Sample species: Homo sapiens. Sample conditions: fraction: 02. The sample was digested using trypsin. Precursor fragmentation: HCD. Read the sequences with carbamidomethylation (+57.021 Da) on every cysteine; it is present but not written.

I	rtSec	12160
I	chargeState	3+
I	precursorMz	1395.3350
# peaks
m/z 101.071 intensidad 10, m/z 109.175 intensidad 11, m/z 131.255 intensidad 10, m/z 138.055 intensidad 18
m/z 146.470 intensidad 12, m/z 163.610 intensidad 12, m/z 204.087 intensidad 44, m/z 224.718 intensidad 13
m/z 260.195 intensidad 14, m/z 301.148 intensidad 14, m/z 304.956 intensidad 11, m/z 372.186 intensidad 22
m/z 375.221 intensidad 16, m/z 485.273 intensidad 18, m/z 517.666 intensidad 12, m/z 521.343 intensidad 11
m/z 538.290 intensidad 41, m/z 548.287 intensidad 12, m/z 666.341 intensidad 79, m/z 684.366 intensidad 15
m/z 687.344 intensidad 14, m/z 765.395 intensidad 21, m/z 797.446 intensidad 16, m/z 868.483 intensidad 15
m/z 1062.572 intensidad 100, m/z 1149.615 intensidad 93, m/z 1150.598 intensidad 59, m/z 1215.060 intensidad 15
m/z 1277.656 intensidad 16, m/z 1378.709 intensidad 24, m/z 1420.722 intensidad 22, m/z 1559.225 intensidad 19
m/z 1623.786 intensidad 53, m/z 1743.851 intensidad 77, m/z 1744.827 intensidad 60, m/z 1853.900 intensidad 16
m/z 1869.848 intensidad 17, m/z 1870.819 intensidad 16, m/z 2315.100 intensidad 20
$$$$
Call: TAQALAQLAAQHSQSGSTTTSSWDMGSTTQSPSLVQYDLK at M+1
Confidence: fairly confident
Not ruled out: -
Backbone bonds with an ion: 15 of 39; Protein: Ubiquitin-associated protein 2-like (UBAP2L, Q14157); Position in protein: 368-407; Order not fixed by the main ion series: T1-Q3, A6-Q7, A10-D24, M25-T28, P32-V35, L39-K40
Identified fragments: y2 (260.195); y3 (375.221); y4 (538.290); y5 (666.341); y9 (1062.572); y10 (1149.615); y11 (1277.656); y12 (1378.709); b3 (301.148); b4 (372.186); b5 (485.273); b7 (684.366); b8 (797.446); b9 (868.483); b24(2+) (1215.060); Imm-Q (101.071)